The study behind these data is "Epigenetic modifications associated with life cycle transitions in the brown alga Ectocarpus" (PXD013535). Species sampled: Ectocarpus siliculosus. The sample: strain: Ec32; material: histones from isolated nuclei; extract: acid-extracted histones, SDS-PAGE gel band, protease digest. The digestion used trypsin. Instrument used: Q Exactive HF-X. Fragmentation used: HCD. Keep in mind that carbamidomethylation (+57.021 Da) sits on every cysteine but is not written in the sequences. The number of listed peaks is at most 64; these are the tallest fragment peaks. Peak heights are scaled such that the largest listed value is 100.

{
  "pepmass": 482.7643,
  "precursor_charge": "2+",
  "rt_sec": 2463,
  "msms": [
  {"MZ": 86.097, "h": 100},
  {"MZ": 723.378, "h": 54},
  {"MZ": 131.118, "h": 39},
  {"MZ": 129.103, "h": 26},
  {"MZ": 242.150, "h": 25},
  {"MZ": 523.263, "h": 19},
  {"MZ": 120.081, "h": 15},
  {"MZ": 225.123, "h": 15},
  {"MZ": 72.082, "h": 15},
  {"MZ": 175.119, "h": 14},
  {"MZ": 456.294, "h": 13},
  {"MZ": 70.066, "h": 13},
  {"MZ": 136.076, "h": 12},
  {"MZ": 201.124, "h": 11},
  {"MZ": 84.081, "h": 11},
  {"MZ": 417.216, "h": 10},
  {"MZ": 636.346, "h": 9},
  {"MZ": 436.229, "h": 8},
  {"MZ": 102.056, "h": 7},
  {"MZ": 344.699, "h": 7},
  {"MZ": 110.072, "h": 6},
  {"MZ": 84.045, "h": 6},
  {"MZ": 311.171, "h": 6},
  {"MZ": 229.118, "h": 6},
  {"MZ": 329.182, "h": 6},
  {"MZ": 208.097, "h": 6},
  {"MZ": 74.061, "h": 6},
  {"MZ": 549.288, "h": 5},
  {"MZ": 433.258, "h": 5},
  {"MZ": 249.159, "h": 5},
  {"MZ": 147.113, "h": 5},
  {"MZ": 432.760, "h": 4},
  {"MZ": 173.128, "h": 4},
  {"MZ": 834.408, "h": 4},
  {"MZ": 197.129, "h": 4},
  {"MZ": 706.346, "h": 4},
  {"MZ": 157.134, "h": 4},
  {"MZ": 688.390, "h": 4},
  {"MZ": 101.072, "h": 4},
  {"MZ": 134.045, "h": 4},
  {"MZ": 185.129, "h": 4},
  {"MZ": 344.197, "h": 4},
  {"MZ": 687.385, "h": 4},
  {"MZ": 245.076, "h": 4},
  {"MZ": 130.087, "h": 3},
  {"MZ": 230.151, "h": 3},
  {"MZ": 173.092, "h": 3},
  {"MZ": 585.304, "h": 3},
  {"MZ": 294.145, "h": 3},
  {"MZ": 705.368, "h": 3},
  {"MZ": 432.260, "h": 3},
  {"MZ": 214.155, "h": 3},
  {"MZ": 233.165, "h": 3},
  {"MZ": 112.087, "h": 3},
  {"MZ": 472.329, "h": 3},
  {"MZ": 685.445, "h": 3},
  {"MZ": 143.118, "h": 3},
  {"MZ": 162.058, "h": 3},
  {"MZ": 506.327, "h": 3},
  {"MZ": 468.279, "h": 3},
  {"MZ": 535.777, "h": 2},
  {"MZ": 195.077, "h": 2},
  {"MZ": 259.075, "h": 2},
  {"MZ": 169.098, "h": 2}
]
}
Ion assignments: imm. Q-NH3 = 84.045, imm. L/I = 86.097, imm. Q = 101.072, imm. R-NH3 = 112.087, imm. F = 120.081, int SL-CO = 173.128, y1 = 175.119, int SL = 201.124, a2 = 214.155, b2-NH3 = 225.123, b2 = 242.150, b3-H2O = 311.171, b3 = 329.182, y8-H2O 2+ = 417.216, y4 = 436.229, y5 = 523.263, y6 = 636.346, y7-H2O = 705.368, y7-NH3 = 706.346, y7 = 723.378, y8-NH3 = 834.408
Plausible peptides: {"LQSLSGGFR": "99%"}
Modifications: none
Elemental formula: C42H69N13O13
Theoretical neutral mass: 963.5138 Da
Precursor error: +0.3 ppm
Explained intensity: 55%
Backbone bonds with an ion: 5 of 8
Protein match: Soluble NSF Attachment Protein (SNAP) Receptor (SNARE) (SNR4, D7G2Z0)
Location: 151-159
Taxon: Ectocarpus siliculosus
Stretches of unproven order: L1-Q2, G6-F8